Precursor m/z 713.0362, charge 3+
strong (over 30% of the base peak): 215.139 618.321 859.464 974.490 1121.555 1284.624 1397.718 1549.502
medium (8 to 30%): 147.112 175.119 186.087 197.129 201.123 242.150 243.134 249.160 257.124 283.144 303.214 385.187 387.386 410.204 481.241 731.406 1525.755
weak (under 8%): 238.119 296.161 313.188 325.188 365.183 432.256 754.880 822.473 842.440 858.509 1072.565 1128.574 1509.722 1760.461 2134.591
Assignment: EIANALQLYFDQIGEEKR
Certainty: 99%
Formula: C95H149N25O31; Precursor error: +0.8 ppm; Matched intensity: 75%; Bond coverage: 12 of 17; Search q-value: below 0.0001; Source protein: ATPase (FUT82_06425, A0A0B7GVU4); Residues: 85-102; Precursor neutral mass: 2136.087 Da
Ions assigned:
1284.624: y_10+
1121.555: y_9+
974.490: y_8+
618.321: y_5+
215.139: a_2+
859.464: y_7+
1397.718: y_11+
481.241: b_5-H2O+
731.406: y_6+
186.087: int AN
175.119: y_1+
257.124: int ANA
242.150: int LQ
303.214: y_2+
1525.755: y_12+
410.204: b_4-H2O+
243.134: b_2+
313.188: int ALQ
296.161: b_3-H2O+
842.440: y_7-NH3+
432.256: y_3+

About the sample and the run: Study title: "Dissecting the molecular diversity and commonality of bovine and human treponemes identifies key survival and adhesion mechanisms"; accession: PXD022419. Conditions of this sample: organism: Treponema phagedenis; material: cell pellet. Digested with trypsin. Mass spectrometer: Q Exactive.